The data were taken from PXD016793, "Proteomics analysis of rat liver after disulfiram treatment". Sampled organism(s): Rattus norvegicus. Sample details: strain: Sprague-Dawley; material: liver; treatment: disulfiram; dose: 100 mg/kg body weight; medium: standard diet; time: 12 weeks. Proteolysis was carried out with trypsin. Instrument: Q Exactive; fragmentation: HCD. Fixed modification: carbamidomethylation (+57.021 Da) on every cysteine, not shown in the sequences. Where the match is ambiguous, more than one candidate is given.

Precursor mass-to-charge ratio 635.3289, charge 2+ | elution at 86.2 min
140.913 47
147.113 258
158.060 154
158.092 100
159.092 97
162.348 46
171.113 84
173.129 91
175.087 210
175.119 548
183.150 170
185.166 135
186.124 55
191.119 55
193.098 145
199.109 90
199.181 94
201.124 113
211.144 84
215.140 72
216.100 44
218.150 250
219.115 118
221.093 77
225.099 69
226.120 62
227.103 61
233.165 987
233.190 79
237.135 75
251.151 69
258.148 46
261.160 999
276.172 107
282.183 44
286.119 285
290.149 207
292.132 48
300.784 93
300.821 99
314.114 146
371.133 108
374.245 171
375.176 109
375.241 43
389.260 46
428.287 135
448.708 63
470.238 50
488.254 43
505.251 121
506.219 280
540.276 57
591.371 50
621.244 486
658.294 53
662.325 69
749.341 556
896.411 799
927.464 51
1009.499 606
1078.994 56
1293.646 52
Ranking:
1. FLLFKDESDR, 99%
Modified residues: none
Molecular formula: C58H88N14O18
Calculated monoisotopic mass: 1268.6401 Da
Intensity explained: 58%
Cleavages seen: 7 of 9
From protein: Hepatic triacylglycerol lipase (Lipc, P07867)
Observed mass: 1268.643 Da
Order not shown by the fragments: F1-L2, E7-S8
Explained peaks: 261.16 -> b2; 233.17 -> a2; 896.41 -> y7; 1009.50 -> y8; 749.34 -> y6; 175.12 -> y1; 621.24 -> y5; 506.22 -> y4; 290.15 -> y2; 374.25 -> b3; 505.25 -> y8^2; 375.18 -> y6^2; 276.17 -> int FK; 158.09 -> y1-NH3; 448.71 -> y7^2